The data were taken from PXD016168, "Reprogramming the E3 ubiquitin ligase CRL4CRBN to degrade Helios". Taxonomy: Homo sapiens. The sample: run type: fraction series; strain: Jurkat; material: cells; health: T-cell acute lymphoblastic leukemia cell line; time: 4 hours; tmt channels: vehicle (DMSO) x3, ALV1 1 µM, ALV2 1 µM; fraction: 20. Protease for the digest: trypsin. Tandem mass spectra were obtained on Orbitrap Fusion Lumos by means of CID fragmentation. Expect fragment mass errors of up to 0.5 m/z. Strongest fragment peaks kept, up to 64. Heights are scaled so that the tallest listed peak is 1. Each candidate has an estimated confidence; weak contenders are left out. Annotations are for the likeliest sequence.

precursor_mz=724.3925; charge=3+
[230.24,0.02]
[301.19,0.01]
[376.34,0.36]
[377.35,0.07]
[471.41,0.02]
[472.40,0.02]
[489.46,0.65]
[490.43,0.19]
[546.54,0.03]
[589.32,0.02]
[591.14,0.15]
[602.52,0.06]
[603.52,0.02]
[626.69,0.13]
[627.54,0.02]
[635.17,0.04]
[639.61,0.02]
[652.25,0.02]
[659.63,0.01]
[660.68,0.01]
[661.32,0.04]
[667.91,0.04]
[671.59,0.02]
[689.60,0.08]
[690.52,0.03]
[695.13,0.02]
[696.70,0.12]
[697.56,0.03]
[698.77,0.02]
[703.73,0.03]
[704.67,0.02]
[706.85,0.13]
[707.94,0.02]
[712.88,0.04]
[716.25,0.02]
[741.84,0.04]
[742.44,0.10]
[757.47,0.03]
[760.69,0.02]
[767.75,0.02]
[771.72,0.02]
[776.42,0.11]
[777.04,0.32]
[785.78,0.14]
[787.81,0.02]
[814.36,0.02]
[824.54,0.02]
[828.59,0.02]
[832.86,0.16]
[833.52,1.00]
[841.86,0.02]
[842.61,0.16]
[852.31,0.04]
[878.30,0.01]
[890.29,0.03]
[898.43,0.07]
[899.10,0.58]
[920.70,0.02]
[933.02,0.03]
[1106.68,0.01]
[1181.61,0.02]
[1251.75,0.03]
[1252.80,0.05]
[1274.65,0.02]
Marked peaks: 376.34 is y1 +K(tmt), 489.46 is y2 +L, 602.52 is y3 +L, 689.60 is y4 +S, 760.69 is y5 +A, 639.61 is y10^2+, 591.14 is b9^2+, 1251.75 is b10 +A, 626.69 is b10^2+, 741.84 is b12^2+ +C(cam)A, 785.78 is b13^2+ +S, 898.43 is b15^2+ +LL, 471.41 is y2-18, 671.59 is y4-18, 546.54 is b8-18^2+, 776.42 is b13-18^2+, 832.86 is b14-18^2+, 377.35 is y1 13C, 490.43 is y2 13C, 603.52 is y3 13C, 690.52 is y4 13C
Assignment: (tmt)-LAFDM(ox)ATNAAC(cam)ASLLK(tmt), confident
Mods: a TMT 6/10/11-plex tag on the N-terminus, oxidation on M5, carbamidomethylation on C11 and a TMT 6/10/11-plex tag on K16
Chemical formula: C89[13C]8H161N21[15N]2O28S2
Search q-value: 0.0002
Species: Homo sapiens
Order not fixed by the main ion series: L1-A6, T7-A9